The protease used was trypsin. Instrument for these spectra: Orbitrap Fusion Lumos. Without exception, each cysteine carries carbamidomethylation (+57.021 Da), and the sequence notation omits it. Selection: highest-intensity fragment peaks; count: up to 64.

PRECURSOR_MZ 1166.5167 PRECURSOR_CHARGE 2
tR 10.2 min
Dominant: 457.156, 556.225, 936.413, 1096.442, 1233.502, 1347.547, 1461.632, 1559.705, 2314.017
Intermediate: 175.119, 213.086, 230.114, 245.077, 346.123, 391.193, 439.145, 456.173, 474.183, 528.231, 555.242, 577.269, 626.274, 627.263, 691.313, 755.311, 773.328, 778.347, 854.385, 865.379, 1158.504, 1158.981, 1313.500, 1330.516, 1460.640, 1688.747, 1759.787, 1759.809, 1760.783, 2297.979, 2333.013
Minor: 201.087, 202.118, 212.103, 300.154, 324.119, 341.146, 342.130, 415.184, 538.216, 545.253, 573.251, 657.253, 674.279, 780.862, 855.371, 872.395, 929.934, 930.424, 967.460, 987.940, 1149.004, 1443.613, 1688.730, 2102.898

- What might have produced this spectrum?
  QTEDVAEVLNHCASSNWSER
ID confidence: 0.99
Other possibilities: n/a

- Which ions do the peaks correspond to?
  1347.547 y11
1096.442 y9
1233.502 y10
457.156 b4-NH3
936.413 y8
1461.632 y12 13C
556.225 b5-NH3
1559.705 y13
865.379 y7
1460.640 y12
456.173 b4-H2O
755.311 b7-H2O
627.263 b6-NH3
175.119 y1
474.183 b4
778.347 y6
1760.783 y15 13C
1330.516 y11-NH3
391.193 y3
245.077 internal ED
555.242 b5-H2O
230.114 b2
1759.787 y15
691.313 y5
773.328 b7
346.123 internal TED
1688.747 y14
577.269 y4
626.274 b6-H2O
854.385 b8-H2O
213.086 b2-NH3
300.154 internal VAE
674.279 y11++
212.103 b2-H2O
1443.613 y12-NH3
573.251 b5
201.087 internal AE
929.934 y16++
341.146 b3-H2O
342.130 b3-NH3
872.395 b8
2102.898 y18
967.460 b9-H2O
855.371 b8-NH3
415.184 internal EDVA
545.253 a5
202.118 a2